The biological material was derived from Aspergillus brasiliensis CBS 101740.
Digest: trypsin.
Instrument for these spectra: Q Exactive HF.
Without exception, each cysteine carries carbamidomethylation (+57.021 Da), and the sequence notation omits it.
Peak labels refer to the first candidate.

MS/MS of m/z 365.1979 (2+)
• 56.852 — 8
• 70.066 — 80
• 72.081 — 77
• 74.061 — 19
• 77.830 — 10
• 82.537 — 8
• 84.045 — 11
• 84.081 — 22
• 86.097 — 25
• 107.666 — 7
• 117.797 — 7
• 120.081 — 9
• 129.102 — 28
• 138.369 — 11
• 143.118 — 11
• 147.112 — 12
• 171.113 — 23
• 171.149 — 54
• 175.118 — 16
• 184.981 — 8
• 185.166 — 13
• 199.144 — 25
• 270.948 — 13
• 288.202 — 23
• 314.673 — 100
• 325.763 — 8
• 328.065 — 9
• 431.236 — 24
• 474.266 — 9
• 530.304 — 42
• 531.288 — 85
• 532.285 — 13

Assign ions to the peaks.
175.118 y(1) +R, 288.202 y(2) +L, 474.266 y(4) +GE, 531.288 y(5) +G, 314.673 y(6)++ +P, 74.061 a(1), 171.113 a(2), 70.066 Imm-P, 84.045 Imm-E-H2O, 86.097 Imm-L/I

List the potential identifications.
TPGGELR
Match probability: 0.98
Also possible: none close

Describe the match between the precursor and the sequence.
The m/z should be 365.1981 in theory, so the error is -0.6 ppm.

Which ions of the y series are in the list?
y1, y2, y4, y5 and y6.

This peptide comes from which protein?
Ribosomal protein L34Ae (ASPBRDRAFT_123977, A0A1L9UM78), residues 26 to 32.